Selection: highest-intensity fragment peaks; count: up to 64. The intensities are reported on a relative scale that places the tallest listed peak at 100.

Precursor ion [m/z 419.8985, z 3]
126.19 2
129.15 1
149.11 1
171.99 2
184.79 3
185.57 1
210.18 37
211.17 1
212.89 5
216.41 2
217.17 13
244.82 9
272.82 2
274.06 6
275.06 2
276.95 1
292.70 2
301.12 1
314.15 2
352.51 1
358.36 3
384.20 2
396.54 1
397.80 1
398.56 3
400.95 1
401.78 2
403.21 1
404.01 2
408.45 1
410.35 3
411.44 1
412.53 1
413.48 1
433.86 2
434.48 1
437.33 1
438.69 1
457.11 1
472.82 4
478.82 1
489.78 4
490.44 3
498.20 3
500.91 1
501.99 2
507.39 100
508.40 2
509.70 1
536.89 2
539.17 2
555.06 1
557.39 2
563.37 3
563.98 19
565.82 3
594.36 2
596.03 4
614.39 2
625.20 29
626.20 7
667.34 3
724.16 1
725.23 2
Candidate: MIFAKPAHSQK, probability 98%
Modifications: none
Molecular formula: C57H92N16O14S
Monoisotopic mass: 1256.6700 Da
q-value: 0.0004
Order taken from the database: F3-A4, P6-K11
Peaks accounted for:
- y6, 667.34
- y7^2, 398.56
- y9^2, 507.39
- y10^2, 563.98
- a2, 217.17

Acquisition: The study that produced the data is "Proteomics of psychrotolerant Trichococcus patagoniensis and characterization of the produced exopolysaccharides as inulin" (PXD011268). Organism of origin: Trichococcus patagoniensis. The proteins had been digested by trypsin. The instrument was LTQ Orbitrap, and the fragmentation method was CID. Fragment tolerance: 0.5 m/z.